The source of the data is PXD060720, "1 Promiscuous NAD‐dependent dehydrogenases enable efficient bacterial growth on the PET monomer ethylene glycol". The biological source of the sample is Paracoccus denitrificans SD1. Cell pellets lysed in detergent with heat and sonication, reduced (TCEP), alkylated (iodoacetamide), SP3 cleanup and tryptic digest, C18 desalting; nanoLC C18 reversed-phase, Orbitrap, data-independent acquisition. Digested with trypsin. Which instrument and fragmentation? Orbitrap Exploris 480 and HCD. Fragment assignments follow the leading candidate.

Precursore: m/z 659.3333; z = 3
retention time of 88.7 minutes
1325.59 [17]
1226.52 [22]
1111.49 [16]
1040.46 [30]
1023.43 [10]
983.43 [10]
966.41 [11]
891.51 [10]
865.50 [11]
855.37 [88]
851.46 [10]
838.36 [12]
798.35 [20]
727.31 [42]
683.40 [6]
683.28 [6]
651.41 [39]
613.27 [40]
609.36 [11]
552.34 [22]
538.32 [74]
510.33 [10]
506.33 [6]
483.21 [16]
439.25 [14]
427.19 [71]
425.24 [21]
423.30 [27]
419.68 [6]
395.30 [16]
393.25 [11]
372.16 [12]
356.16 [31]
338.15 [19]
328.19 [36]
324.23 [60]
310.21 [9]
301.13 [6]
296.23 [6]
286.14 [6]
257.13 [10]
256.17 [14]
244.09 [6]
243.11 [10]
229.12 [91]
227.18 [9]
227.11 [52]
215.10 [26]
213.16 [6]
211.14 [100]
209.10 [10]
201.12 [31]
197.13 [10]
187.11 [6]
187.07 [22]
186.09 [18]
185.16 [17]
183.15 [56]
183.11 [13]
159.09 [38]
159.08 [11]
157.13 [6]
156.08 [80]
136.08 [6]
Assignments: y1 at 156.08, y2 at 227.11, y3 at 356.16, y4 at 427.19, y5 at 613.27, y6 at 727.31, y7 at 798.35, y8 at 855.37, y9 at 983.43, y10 at 1040.46, y11 at 1111.49, y12 at 1226.52, y13 at 1325.59, b2 at 229.12, b3 at 328.19, b4 at 425.24, b5 at 538.32, b6 at 651.41, b8 at 865.50, y2-H2O at 209.10, y3-H2O at 338.15, y8-NH3²⁺ at 419.68, y9-NH3 at 966.41, y9-H2O²⁺ at 483.21, y10-NH3 at 1023.43, a2 at 201.12, a5 at 510.33, int DA-CO at 159.08, int PL-CO at 183.15, int IV-CO at 185.16, int GQ at 186.09, int DA at 187.07, int DV-CO at 187.11, int VP at 197.13, int PL at 211.14, int IV at 213.16, int DV at 215.10, int LI at 227.18, int GQG at 243.11, int DAG at 244.09, int AGQ at 257.13, int VDA at 286.14, int NW at 301.13, int VPL at 310.21, int PLI at 324.23, int VPLI at 423.30, int PLIVDA at 609.36, immonium W at 159.09
ID: LDVPLIVDAGQGANWAEAH
Certainty: confident, 99%
Elemental formula: C88H134N24O28
Calculated monoisotopic mass: 1974.9799 Da
Explained intensity: 89%
Bond coverage: 17 of 18
Neutral mass: 1974.978 Da